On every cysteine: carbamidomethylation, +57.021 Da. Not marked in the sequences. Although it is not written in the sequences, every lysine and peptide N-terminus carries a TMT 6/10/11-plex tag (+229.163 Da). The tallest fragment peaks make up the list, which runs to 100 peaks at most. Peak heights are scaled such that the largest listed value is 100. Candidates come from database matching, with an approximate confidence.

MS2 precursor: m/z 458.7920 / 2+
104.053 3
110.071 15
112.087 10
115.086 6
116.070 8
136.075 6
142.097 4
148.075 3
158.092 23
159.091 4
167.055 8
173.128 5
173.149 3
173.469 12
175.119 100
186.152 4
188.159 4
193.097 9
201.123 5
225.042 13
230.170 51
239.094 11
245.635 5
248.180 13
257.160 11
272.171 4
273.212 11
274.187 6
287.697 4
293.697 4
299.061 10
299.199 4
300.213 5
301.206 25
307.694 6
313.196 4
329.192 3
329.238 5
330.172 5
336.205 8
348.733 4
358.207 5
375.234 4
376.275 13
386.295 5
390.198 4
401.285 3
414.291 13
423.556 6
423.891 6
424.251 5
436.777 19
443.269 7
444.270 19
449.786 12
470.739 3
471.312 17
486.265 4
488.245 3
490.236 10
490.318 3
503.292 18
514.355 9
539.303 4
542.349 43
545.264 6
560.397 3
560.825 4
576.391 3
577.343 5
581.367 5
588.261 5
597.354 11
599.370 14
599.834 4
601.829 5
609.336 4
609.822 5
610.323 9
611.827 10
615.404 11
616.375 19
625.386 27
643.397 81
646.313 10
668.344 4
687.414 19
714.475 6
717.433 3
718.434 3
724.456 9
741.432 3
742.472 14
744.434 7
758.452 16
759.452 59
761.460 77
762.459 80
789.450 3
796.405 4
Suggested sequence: AIGATVR (prob. 99%)
Formula: C37[13C]4H74N11[15N]O11
Calculated monoisotopic mass: 915.5705 Da
Bonds covered: 6 of 6
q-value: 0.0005
From protein: Methyltransferase-like protein (CTHT_0042840, G0SAM8)
Neutral mass: 915.569 Da
Fragment matches: 175.119: y1 +R; 274.187: y2 +V; 375.234: y3 +T; 503.292: y5 +GA; 616.375: y6 +I; 301.206: b1 +A; 414.291: b2 +I; 471.312: b3 +G; 542.349: b4 +A; 643.397: b5 +T; 158.092: y1-NH3; 257.160: y2-NH3; 358.207: y3-NH3; 486.265: y5-NH3; 625.386: b5-H2O; 724.456: b6-H2O; 273.212: a1; 386.295: a2; 514.355: a4; 615.404: a5; 449.786: precursor-H2O(2+); 112.087: Imm-R-NH3; 230.170: whole tag

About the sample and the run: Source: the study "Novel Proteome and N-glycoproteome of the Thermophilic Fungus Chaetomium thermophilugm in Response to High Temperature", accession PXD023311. Species: Thermochaetoides thermophila. The sample: strain: CGMCC 3.17990; material: mycelium; medium: CCM medium; time: 3 days growth; temperature: 30, 50 and 55 °C mixed in one TMT set; fraction: 1. Protein cleavage by trypsin. Measured on Q Exactive Plus (HCD).